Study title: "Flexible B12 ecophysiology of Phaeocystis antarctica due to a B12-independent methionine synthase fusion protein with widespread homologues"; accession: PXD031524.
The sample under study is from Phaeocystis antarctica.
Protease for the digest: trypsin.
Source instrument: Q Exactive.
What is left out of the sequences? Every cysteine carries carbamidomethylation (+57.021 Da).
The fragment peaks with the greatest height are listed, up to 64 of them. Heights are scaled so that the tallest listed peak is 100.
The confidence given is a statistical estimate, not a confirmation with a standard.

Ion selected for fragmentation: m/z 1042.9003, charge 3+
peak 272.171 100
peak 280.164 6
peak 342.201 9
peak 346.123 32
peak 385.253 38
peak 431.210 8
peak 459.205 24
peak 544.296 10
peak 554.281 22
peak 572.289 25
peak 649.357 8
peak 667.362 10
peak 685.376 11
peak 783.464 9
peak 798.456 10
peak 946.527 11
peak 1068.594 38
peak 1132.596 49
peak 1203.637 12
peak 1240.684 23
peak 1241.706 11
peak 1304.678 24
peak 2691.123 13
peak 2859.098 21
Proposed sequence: TEDLLLLDVTPLSLGLETAGEVM[Oxidation]TTLIPR
Assignment confidence: 90%
PTMs: oxidation on M23 | Elemental formula: C138H236N32O47S | Monoisotopic mass: 3125.6781 Da | Explained intensity: 89% | Cleavages seen: 11 of 28 | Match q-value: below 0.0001 | Protein: Heat shock protein 70 (PANT1444_LOCUS8553, A0A7S0HIU1) | Position in protein: 105-133 | Taxon: Phaeocystis antarctica | Neutral mass: 3125.679 Da
Assignments: 272.171 = y2, 1132.596 = y10, 385.253 = y3, 1068.594 = y10-CH4SO, 346.123 = b3, 572.289 = b5, 1304.678 = y12, 459.205 = b4, 1240.684 = y12-CH4SO, 554.281 = b5-H2O, 1203.637 = y11, 685.376 = b6, 946.527 = y8, 544.296 = a5, 798.456 = b7, 667.362 = b6-H2O, 783.464 = y7-CH4SO, 342.201 = int(DLL), 431.210 = a4